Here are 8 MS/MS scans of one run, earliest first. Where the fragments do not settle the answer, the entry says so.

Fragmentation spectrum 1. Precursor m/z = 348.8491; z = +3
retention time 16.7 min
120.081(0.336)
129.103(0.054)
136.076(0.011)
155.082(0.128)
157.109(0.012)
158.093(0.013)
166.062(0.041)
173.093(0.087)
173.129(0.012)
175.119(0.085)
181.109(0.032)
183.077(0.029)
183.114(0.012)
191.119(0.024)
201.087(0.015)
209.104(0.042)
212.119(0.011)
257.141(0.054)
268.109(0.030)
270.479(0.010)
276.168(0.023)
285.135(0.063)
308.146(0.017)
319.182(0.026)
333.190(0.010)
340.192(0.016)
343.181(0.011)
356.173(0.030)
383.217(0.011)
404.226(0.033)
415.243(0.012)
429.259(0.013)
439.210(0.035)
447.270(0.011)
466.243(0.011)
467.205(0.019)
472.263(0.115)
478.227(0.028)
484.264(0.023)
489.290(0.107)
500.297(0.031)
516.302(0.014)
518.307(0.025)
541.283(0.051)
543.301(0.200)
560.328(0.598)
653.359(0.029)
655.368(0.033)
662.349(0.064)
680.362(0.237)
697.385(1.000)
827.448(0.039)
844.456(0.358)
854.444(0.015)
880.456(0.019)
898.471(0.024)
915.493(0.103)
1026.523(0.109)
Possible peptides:
* EAFHAGRTR, 99%
Matched intensity: 78%
Backbone bonds with an ion: 7 of 8
Protein match: Aldehyde dehydrogenase family 3 member B1 (ALDH3B1, P43353)
Interpreted peaks:
y(1)+	175.12
y(2)+	276.17
y(4)+	489.29
y(5)+	560.33
y(6)+	697.39
y(7)+	844.46
y(8)+	915.49
b(2)+	201.09
y(1)-H2O+	157.11
y(1)-NH3+	158.09
y(3)-NH3+	415.24
y(4)-NH3+	472.26
y(5)-NH3+	543.30
y(6)-NH3+	680.36
y(6)-H2O++	340.19
y(8)-NH3+	898.47
b(2)-H2O+	183.08
b(4)-H2O+	467.21
a(2)+	173.09
internal HA-CO	181.11
internal HA	209.10
internal FH-CO	257.14
internal FH	285.14
internal AFH	356.17
immonium F	120.08

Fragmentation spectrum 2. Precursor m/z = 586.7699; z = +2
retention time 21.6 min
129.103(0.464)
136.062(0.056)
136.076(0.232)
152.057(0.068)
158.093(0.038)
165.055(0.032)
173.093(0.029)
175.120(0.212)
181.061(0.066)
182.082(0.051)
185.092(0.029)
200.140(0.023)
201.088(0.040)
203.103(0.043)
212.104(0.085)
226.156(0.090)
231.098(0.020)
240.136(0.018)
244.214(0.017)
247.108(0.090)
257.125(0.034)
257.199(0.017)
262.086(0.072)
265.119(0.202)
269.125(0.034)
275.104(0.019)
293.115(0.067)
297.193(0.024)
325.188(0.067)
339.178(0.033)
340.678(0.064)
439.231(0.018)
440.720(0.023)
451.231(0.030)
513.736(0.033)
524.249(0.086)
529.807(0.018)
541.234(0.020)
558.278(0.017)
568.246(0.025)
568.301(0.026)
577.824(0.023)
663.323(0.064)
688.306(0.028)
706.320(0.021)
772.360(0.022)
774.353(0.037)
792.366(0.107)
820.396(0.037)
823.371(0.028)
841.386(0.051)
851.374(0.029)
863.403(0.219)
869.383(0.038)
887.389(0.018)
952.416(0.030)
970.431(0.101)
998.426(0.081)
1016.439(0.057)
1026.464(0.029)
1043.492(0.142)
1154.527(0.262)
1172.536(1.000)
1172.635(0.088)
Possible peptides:
* EYAERGYER, 99%
Matched intensity: 56%
Backbone bonds with an ion: 7 of 8
Protein match: Pre-mRNA 3'-end-processing factor FIP1 (FIP1L1, Q6UN15)
Interpreted peaks:
y(1)+	175.12
y(4)+	524.25
y(5)++	340.68
y(7)++	440.72
y(8)+	1043.49
b(2)+	293.12
b(6)+	706.32
b(7)+	869.38
b(8)+	998.43
y(1)-NH3+	158.09
y(5)-NH3+	663.32
y(6)-NH3+	792.37
y(7)-NH3+	863.40
y(8)-NH3+	1026.46
y(8)-NH3++	513.74
b(2)-H2O+	275.10
b(6)-H2O+	688.31
b(7)-H2O+	851.37
a(2)+	265.12
a(7)+	841.39
a(8)+	970.43
precursor+	1172.54
immonium Y	136.08

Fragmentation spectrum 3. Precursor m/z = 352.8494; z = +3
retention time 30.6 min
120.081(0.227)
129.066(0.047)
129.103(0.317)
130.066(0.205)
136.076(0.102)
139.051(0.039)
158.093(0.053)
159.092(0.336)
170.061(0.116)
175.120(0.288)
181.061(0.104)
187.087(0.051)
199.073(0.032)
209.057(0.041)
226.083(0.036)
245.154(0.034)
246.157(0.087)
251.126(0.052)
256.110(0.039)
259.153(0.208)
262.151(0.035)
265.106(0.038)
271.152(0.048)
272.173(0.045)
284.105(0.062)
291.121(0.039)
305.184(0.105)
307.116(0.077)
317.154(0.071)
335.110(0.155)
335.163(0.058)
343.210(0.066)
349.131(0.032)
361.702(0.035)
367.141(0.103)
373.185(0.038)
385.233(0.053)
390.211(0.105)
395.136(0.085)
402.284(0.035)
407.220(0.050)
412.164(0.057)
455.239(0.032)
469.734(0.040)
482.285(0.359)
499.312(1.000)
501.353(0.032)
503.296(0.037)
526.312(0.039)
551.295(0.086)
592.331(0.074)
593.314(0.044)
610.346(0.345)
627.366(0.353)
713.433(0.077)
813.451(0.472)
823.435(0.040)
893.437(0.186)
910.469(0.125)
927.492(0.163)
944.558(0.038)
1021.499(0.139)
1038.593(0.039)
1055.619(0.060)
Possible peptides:
* ENWQPRAR, 99%
Matched intensity: 49%
Backbone bonds with an ion: 6 of 7
Protein match: Regulatory-associated protein of mTOR (RPTOR, Q8N122)
Interpreted peaks:
y(1)+	175.12
y(2)+	246.16
y(4)+	499.31
y(5)+	627.37
y(6)+	813.45
y(7)+	927.49
y(1)-NH3+	158.09
y(3)-NH3+	385.23
y(4)-NH3+	482.29
y(5)-NH3+	610.35
y(7)-NH3+	910.47
b(2)-H2O+	226.08
b(3)-H2O+	412.16
immonium W	159.09

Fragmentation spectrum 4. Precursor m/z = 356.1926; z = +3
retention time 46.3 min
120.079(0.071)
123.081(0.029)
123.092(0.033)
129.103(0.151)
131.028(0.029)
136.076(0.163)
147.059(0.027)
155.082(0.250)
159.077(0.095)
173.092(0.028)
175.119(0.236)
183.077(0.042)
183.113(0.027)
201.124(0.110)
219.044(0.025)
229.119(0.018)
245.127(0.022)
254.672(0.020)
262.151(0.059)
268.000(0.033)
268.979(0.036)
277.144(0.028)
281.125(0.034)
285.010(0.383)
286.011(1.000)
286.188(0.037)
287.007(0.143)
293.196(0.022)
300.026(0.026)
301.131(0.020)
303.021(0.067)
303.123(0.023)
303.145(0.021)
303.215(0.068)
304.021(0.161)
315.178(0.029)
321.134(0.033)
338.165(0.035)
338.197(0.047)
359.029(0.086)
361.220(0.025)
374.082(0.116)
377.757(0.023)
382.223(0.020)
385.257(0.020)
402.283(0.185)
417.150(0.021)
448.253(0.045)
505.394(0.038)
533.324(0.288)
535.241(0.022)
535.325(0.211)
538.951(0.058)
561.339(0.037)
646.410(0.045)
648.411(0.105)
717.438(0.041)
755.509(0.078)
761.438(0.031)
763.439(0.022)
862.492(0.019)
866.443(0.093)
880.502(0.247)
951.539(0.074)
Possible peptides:
* DAYRLSVSR, 99%
Matched intensity: 19%
Backbone bonds with an ion: 8 of 8
Protein match: Prostaglandin F2 receptor negative regulator (PTGFRN, Q9P2B2)
Interpreted peaks:
y(1)+	175.12
y(2)+	262.15
y(3)+	361.22
y(4)+	448.25
y(5)+	561.34
y(6)+	717.44
y(7)+	880.50
y(8)+	951.54
y(2)-NH3+	245.13
y(7)-H2O+	862.49
a(2)+	159.08
immonium Y	136.08

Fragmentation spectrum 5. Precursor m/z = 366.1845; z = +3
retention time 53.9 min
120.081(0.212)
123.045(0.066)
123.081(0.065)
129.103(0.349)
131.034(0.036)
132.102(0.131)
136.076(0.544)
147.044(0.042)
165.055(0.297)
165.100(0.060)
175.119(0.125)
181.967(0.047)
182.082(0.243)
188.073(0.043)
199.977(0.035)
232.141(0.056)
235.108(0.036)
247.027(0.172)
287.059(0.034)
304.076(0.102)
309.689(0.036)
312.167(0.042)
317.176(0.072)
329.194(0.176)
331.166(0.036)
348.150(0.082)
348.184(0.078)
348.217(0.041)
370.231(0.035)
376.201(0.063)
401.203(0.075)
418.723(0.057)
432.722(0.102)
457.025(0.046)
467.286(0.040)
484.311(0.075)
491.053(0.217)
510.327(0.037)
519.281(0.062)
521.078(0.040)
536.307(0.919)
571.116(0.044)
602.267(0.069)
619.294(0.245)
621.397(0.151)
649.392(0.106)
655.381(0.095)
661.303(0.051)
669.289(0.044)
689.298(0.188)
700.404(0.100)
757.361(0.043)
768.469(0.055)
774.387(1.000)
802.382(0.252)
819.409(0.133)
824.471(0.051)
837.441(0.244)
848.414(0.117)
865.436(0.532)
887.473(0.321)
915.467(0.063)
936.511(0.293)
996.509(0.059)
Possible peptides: no reliable match

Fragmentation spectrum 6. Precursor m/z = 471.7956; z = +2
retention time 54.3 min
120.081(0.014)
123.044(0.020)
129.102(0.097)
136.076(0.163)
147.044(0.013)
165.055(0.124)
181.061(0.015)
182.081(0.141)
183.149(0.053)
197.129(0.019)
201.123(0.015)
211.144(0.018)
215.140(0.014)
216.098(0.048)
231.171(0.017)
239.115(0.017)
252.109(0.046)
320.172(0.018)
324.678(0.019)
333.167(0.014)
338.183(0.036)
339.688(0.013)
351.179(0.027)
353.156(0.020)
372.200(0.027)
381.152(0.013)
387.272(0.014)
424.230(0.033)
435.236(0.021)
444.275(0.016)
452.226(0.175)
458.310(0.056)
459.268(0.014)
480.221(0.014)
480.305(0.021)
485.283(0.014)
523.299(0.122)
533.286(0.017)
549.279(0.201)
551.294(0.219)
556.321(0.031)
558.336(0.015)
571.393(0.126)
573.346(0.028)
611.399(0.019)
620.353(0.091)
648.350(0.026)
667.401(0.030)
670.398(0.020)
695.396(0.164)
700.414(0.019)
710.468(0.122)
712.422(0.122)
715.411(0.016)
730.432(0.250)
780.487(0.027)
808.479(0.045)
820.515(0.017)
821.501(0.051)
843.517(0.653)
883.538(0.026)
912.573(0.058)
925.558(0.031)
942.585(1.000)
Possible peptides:
* SQRLARLV, 99%
Matched intensity: 36%
Backbone bonds with an ion: 5 of 7
Protein match: Indoleamine 2,3-dioxygenase 1 (IDO1, P14902)
Interpreted peaks:
y(2)+	231.17
y(3)+	387.27
y(4)+	458.31
y(5)+	571.39
b(2)+	216.10
b(3)+	372.20
b(4)+	485.28
b(5)+	556.32
b(6)+	712.42
y(6)-NH3+	710.47
b(6)-NH3+	695.40
b(7)-NH3+	808.48
precursor+	942.59

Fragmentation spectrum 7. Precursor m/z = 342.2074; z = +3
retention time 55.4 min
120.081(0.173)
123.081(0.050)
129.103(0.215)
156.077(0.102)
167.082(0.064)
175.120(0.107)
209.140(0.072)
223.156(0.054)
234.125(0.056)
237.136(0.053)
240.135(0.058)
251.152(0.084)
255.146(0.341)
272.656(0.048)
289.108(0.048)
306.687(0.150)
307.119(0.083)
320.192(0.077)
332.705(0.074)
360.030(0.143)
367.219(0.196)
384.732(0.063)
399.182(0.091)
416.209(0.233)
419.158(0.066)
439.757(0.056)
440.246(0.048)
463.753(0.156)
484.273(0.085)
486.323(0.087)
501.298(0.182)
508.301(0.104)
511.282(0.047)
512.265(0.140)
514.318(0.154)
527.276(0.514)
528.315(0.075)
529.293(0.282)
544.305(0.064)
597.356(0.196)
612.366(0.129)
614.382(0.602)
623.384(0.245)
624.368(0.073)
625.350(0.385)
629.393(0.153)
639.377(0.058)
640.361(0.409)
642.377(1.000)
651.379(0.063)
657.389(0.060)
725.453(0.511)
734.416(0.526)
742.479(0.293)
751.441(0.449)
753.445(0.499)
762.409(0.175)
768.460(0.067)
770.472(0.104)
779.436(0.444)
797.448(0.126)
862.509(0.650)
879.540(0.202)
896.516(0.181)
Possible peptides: unassigned

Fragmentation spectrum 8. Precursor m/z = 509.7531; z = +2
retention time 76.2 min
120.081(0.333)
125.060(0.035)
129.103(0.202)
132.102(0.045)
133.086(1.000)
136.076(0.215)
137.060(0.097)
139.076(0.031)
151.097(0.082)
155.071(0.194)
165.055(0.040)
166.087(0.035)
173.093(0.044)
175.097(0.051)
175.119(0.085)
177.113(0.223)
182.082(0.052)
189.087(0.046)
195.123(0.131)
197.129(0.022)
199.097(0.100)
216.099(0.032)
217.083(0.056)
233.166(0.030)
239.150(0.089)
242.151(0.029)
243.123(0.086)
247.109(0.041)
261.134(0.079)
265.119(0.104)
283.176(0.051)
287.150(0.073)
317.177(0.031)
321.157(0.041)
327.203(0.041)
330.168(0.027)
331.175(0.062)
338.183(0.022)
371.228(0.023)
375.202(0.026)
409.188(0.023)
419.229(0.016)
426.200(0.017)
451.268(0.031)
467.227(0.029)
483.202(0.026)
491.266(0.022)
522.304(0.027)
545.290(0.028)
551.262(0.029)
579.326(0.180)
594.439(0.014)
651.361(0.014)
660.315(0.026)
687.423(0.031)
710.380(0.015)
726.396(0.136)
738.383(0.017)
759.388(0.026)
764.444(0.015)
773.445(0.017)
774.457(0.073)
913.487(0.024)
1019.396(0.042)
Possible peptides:
* EYFGAIYR, 99%
Matched intensity: 25%
Backbone bonds with an ion: 6 of 7
Protein match: Myoneurin (MYNN, Q9NPC7)
Interpreted peaks:
y(1)+	175.12
y(2)+	338.18
y(3)+	451.27
y(4)+	522.30
y(5)+	579.33
y(6)+	726.40
y(2)-NH3+	321.16
a(2)+	265.12
internal GAI	242.15
immonium F	120.08
immonium Y	136.08

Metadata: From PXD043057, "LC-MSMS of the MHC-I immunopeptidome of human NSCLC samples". Sample from Homo sapiens. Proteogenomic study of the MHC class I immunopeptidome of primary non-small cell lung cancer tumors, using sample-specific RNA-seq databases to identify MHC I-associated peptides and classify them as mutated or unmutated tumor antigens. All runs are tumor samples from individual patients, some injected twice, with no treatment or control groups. Recorded for this sample: material: lung tumor tissue; clinical group: non-small cell lung carcinoma; extract: MHC class I immunoprecipitation (W6/32), eluted peptides. The spectra come from peptides that were not subjected to protease digestion. Spectra from orbitrap.